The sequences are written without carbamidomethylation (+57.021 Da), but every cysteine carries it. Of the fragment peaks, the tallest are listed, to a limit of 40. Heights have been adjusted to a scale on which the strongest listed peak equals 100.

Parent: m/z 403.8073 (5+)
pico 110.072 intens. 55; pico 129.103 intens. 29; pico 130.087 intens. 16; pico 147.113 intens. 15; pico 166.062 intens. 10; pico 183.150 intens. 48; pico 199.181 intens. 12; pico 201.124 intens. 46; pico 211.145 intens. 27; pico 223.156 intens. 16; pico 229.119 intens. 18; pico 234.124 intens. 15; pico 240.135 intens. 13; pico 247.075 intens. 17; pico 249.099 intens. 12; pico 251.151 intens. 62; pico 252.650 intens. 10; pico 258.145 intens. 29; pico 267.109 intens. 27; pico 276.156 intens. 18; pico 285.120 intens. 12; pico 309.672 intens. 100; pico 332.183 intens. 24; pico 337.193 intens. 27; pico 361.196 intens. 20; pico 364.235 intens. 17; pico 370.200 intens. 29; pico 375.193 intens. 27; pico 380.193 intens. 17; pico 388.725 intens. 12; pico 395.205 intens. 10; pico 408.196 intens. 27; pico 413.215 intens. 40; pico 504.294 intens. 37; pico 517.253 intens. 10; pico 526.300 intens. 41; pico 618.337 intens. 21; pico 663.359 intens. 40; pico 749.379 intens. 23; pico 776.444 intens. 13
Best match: PLVGHNMMMDLLHLHEK
Posterior probability: 99%
Elemental formula: C88H143N25O23S3
Monoisotopic mass: 2013.9951 Da
Backbone bonds with an ion: 10 of 16
From protein: Poly(A)-specific ribonuclease PNLDC1 (PNLDC1, Q8NA58)
Location: 251-267
Protein's organism: Homo sapiens
Precursor neutral mass: 2014.000 Da
Order taken from the database: P1-L2, V3-H5, M8-L11
Peak identities: 147.11 -> y(1)+, 276.16 -> y(2)+, 413.22 -> y(3)+, 526.30 -> y(4)+, 663.36 -> y(5)+, 332.18 -> y(5)++, 776.44 -> y(6)+, 388.73 -> y(6)++, 211.15 -> b(2)+, 504.29 -> b(5)+, 252.65 -> b(5)++, 618.34 -> b(6)+, 309.67 -> b(6)++, 749.38 -> b(7)+, 375.19 -> b(7)++, 129.10 -> y(1)-H2O+, 130.09 -> y(1)-NH3+, 258.15 -> y(2)-H2O+, 395.21 -> y(3)-H2O+, 183.15 -> a(2)+, 201.12 -> int DL-CO, 223.16 -> int LH-CO, 229.12 -> int DL, 247.08 -> int MD, 249.10 -> int HE-H2O, 251.15 -> int LH, 267.11 -> int HE, 364.24 -> int LLH, 380.19 -> int LHE, 517.25 -> int HLHE, 110.07 -> H immonium

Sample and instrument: Material from Homo sapiens was analysed. The proteins had been digested by trypsin. The data were collected using HCD fragmentation.